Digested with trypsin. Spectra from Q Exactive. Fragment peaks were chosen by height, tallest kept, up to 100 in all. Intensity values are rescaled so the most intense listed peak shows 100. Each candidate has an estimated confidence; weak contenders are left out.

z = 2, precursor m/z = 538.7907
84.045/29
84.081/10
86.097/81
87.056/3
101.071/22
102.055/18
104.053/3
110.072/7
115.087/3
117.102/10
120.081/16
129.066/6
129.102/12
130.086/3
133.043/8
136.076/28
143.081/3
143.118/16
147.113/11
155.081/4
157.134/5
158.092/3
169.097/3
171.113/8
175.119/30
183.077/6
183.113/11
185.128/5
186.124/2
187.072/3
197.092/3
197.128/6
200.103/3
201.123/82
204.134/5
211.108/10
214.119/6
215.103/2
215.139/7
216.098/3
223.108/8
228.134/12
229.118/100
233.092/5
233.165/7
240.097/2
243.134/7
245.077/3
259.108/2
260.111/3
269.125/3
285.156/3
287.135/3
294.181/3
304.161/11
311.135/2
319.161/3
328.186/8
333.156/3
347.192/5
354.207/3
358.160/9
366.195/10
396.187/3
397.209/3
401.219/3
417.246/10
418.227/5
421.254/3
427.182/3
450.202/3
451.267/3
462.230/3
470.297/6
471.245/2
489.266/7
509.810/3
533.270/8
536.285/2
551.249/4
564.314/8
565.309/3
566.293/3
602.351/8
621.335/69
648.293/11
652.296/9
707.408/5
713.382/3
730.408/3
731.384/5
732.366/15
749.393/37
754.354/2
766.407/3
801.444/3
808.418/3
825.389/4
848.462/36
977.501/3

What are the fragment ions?
y1 +R = 175.119 | y2 +E = 304.161 | y3 +I = 417.246 | y4 +F = 564.314 | y5 +G = 621.335 | y6 +Q = 749.393 | y7 +V = 848.462 | y8 +E = 977.501 | b2 +VE = 229.118 | b3 +V = 328.186 | y1-NH3 = 158.092 | y2-NH3 = 287.135 | y6-H2O = 731.384 | y6-NH3 = 732.366 | y6-H2O²⁺ = 366.195 | b2-H2O = 211.108 | a2 = 201.123 | int VQ = 228.134 | int VQG = 285.156 | int QGF = 333.156 | immonium E-H2O = 84.045 | immonium L/I = 86.097 | immonium Q = 101.071 | immonium E = 102.055 | immonium F = 120.081

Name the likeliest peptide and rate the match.
VEVQGFIER
Posterior probability: 99%
Probable second peptide in the scan: IEDLSQQAQLAAAEK (3+), giving y1 = 147.113 | b2 = 243.134 | y3 = 347.192 | b3 = 358.160 | y4 = 418.227 | b4 = 471.245 | y5 = 489.266 | y6 = 602.351 | y7 = 730.408 | y8 = 801.444